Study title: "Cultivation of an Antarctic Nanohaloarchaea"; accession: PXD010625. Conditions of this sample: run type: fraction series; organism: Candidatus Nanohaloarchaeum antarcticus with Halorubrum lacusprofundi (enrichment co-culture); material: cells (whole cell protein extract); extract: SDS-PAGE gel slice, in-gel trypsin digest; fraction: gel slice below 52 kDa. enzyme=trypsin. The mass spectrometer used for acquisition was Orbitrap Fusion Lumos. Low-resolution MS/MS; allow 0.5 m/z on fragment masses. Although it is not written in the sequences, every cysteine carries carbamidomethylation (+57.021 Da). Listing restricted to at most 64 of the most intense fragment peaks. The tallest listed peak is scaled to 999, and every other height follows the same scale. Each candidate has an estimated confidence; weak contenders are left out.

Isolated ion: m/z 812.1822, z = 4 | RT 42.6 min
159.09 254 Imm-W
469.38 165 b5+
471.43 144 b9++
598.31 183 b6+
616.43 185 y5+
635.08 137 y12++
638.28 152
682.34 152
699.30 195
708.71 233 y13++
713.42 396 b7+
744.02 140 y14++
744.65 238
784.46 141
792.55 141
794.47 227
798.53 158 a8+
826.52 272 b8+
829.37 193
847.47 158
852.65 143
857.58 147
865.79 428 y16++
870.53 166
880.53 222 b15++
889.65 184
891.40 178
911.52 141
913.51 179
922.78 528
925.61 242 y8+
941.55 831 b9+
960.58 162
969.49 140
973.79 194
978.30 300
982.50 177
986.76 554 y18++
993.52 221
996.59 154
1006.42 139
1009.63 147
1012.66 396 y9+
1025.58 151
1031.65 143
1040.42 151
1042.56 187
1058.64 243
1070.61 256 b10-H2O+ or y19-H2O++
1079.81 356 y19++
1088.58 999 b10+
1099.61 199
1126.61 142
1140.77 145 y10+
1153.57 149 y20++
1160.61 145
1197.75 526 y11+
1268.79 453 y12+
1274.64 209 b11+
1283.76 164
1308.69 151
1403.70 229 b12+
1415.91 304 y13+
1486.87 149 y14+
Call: AGLKVEDIDFWELNEAFAGQSLPVLKDLK - very strong, 99%
Modified residues: none; Chemical formula: C150H233N35O45; Theoretical neutral mass: 3244.7020 Da; Precursor error: -0.7 ppm; Matched intensity: 57%; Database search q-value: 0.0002; Observed mass: 3244.700 Da